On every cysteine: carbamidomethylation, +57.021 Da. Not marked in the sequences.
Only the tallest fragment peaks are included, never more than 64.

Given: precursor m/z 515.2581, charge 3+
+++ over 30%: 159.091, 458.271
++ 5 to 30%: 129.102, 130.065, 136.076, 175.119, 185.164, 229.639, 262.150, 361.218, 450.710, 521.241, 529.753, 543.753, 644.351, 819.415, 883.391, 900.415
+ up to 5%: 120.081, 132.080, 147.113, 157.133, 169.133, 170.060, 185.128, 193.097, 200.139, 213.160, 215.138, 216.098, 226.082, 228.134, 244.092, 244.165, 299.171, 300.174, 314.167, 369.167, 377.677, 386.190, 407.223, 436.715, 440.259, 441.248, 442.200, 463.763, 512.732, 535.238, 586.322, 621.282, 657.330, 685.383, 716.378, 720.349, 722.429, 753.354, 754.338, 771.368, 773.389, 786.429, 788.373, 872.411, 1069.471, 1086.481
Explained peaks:
* 458.271 = y4
* 159.091 = imm(W)
* 900.415 = b7
* 229.639 = y4 2+
* 644.351 = y5
* 361.218 = y3
* 450.710 = b7 2+
* 175.119 = y1
* 543.753 = b8 2+
* 883.391 = b7-NH3
* 262.150 = y2
* 621.282 = y10-H2O 2+
* 657.330 = b5
* 771.368 = b6
* 535.238 = b8-NH3 2+
* 773.389 = y6
* 377.677 = b6-NH3 2+
* 442.200 = b7-NH3 2+
* 441.248 = y4-NH3
* 244.092 = internal-NE
* 314.167 = y5-NH3 2+
* 216.098 = internal-NE-CO
* 753.354 = b6-H2O
* 386.190 = b6 2+
* 440.259 = y4-H2O
* 226.082 = internal-NE-H2O
* 754.338 = b6-NH3
* 1069.471 = b8-NH3
Assignment: KRNEENEWPVSR (0.99)
Elemental formula: C65H102N22O22
Monoisotopic mass: 1542.7539 Da
Bonds covered: 7 of 11
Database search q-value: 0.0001
Neutral mass: 1542.752 Da
Order taken from the database: K1-E5

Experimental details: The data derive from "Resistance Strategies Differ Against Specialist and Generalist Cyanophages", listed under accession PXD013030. Sample details: organism: Synechococcus; treatment: cyanophage infection. The digesting enzyme was trypsin. Data were collected with HCD fragmentation on Q Exactive.